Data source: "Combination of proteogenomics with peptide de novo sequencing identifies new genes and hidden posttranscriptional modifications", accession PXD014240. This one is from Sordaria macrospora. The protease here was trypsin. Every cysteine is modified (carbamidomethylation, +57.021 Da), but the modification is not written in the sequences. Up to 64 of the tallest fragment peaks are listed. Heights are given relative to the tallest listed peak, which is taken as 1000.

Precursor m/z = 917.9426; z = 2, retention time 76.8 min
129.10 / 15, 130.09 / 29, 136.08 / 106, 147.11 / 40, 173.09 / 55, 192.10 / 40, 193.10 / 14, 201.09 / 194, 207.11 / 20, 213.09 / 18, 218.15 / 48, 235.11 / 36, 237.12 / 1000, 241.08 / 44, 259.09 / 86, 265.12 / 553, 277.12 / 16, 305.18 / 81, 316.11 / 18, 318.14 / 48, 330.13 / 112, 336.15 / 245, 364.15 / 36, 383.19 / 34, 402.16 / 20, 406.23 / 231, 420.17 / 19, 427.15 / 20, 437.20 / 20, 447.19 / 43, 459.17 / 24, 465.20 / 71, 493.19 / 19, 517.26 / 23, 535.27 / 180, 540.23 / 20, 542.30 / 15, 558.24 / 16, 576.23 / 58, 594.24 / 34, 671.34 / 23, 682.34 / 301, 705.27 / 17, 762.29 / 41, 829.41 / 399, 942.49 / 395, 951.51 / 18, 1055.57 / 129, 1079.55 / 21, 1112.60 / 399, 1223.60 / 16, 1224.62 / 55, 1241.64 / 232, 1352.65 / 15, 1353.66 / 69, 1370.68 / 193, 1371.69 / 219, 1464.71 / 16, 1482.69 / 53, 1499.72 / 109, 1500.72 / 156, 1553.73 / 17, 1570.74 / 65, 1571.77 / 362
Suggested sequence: TYAEEEGLLFFETSAK, 99%
Chemical formula: C84H123N17O29; Monoisotopic mass: 1833.8673 Da; Matched intensity: 89%; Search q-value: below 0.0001; From protein: Vacuolar protein sorting-associated protein 21 (SMACR_02172, A0A8S8ZRD8); Species: Sordaria macrospora
Explained peaks:
129.10 / 15 (y1-H2O), 130.09 / 29 (y1-NH3), 136.08 / 106 (Imm-Y), 147.11 / 40 (y1), 173.09 / 55 (internal AE-CO), 192.10 / 40 (?), 193.10 / 14 (?), 201.09 / 194 (internal AE), 207.11 / 20 (internal YA-CO), 213.09 / 18 (?), 218.15 / 48 (y2), 235.11 / 36 (internal YA), 237.12 / 1000 (a2), 241.08 / 44 (internal EE-H2O), 259.09 / 86 (internal EE), 265.12 / 553 (b2), 277.12 / 16 (internal FE), 305.18 / 81 (y3), 316.11 / 18 (internal EEG), 318.14 / 48 (b3-H2O), 330.13 / 112 (internal AEE), 336.15 / 245 (b3), 364.15 / 36 (internal YAE), 383.19 / 34 (?), 402.16 / 20 (?), 406.23 / 231 (y4), 420.17 / 19 (?), 427.15 / 20 (?), 437.20 / 20 (a4), 447.19 / 43 (b4-H2O), 459.17 / 24 (internal AEEE), 465.20 / 71 (b4), 493.19 / 19 (internal YAEE), 517.26 / 23 (y5-H2O), 535.27 / 180 (y5), 540.23 / 20 (?), 542.30 / 15 (?), 558.24 / 16 (?), 576.23 / 58 (b5-H2O), 594.24 / 34 (b5), 671.34 / 23 (?), 682.34 / 301 (y6), 705.27 / 17 (b6-H2O), 762.29 / 41 (b7-H2O), 829.41 / 399 (y7), 942.49 / 395 (y8), 951.51 / 18 (?), 1055.57 / 129 (y9), 1079.55 / 21 (?), 1112.60 / 399 (y10), 1223.60 / 16 (?), 1224.62 / 55 (y11-NH3), 1241.64 / 232 (y11), 1352.65 / 15 (?), 1353.66 / 69 (y12-NH3), 1370.68 / 193 (y12), 1371.69 / 219 (y12 13C), 1464.71 / 16 (?), 1482.69 / 53 (y13-NH3), 1499.72 / 109 (y13), 1500.72 / 156 (y13 13C), 1553.73 / 17 (y14-NH3), 1570.74 / 65 (?), 1571.77 / 362 (?)